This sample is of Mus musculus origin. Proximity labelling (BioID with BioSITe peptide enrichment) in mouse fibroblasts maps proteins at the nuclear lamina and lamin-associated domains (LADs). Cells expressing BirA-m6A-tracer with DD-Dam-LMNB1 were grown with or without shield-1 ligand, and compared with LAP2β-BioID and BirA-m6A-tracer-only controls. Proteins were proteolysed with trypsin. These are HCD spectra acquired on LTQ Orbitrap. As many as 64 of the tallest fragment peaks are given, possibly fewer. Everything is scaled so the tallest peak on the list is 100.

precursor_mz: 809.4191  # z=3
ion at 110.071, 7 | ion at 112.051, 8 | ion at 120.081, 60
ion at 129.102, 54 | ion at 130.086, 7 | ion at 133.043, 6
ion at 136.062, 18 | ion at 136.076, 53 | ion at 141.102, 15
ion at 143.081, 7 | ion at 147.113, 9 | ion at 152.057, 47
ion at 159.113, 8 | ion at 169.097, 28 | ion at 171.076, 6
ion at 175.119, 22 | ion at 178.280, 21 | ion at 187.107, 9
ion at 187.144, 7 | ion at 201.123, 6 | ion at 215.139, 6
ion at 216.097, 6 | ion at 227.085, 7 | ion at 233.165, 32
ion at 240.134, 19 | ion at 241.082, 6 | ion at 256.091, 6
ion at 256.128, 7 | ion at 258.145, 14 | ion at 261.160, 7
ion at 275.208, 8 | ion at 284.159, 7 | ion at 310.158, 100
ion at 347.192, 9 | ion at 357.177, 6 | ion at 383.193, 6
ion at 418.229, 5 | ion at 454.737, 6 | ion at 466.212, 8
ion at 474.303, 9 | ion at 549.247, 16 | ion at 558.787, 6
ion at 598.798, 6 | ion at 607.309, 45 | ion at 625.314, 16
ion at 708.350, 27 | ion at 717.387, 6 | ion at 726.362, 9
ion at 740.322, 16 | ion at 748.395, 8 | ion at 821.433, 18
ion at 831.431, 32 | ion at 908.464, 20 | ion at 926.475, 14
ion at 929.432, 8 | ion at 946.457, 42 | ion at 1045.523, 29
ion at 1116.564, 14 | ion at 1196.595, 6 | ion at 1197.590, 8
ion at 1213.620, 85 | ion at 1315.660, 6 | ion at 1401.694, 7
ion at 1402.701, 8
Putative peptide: AAQK[+226.0776]TLSVSTPAVDNNEAQKK [85%]
Modified residues: biotinylation on K4; Elemental formula: C102H172N30O36S; Monoisotopic mass: 2425.2271 Da; Matched intensity: 46%; Cleavages seen: 14 of 20; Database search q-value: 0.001; Source protein: RNA-binding protein 26 (Rbm26, Q6NZN0); Protein's organism: Mus musculus; Observed mass: 2425.235 Da; Order taken from the database: Q3-K4, L6-S7, S9-T10, N16-E17, A18-Q19
Assignments:
ion at 110.071, 7 (n/a) | ion at 112.051, 8 (n/a) | ion at 120.081, 60 (n/a)
ion at 129.102, 54 (y1-H2O) | ion at 130.086, 7 (y1-NH3) | ion at 133.043, 6 (n/a)
ion at 136.062, 18 (n/a) | ion at 136.076, 53 (n/a) | ion at 141.102, 15 (n/a)
ion at 143.081, 7 (b2) | ion at 147.113, 9 (y1) | ion at 152.057, 47 (n/a)
ion at 159.113, 8 (n/a) | ion at 169.097, 28 (n/a) | ion at 171.076, 6 (n/a)
ion at 175.119, 22 (n/a) | ion at 178.280, 21 (n/a) | ion at 187.107, 9 (n/a)
ion at 187.144, 7 (n/a) | ion at 201.123, 6 (n/a) | ion at 215.139, 6 (n/a)
ion at 216.097, 6 (n/a) | ion at 227.085, 7 (n/a) | ion at 233.165, 32 (n/a)
ion at 240.134, 19 (n/a) | ion at 241.082, 6 (n/a) | ion at 256.091, 6 (n/a)
ion at 256.128, 7 (n/a) | ion at 258.145, 14 (n/a) | ion at 261.160, 7 (n/a)
ion at 275.208, 8 (y2) | ion at 284.159, 7 (n/a) | ion at 310.158, 100 (n/a)
ion at 347.192, 9 (n/a) | ion at 357.177, 6 (STPA internal) | ion at 383.193, 6 (PAVD internal)
ion at 418.229, 5 (n/a) | ion at 454.737, 6 (b7-H2O^2) | ion at 466.212, 8 (n/a)
ion at 474.303, 9 (y4) | ion at 549.247, 16 (n/a) | ion at 558.787, 6 (y10^2)
ion at 598.798, 6 (b10-NH3^2) | ion at 607.309, 45 (b10^2) | ion at 625.314, 16 (b4)
ion at 708.350, 27 (b5-H2O) | ion at 717.387, 6 (y6) | ion at 726.362, 9 (b5)
ion at 740.322, 16 (n/a) | ion at 748.395, 8 (n/a) | ion at 821.433, 18 (b6-H2O)
ion at 831.431, 32 (y7) | ion at 908.464, 20 (b7-H2O) | ion at 926.475, 14 (b7)
ion at 929.432, 8 (y8-NH3) | ion at 946.457, 42 (y8) | ion at 1045.523, 29 (y9)
ion at 1116.564, 14 (y10) | ion at 1196.595, 6 (b10-NH3) | ion at 1197.590, 8 (b10-NH3 isotope)
ion at 1213.620, 85 (b10) | ion at 1315.660, 6 (n/a) | ion at 1401.694, 7 (y13)
ion at 1402.701, 8 (y13 isotope)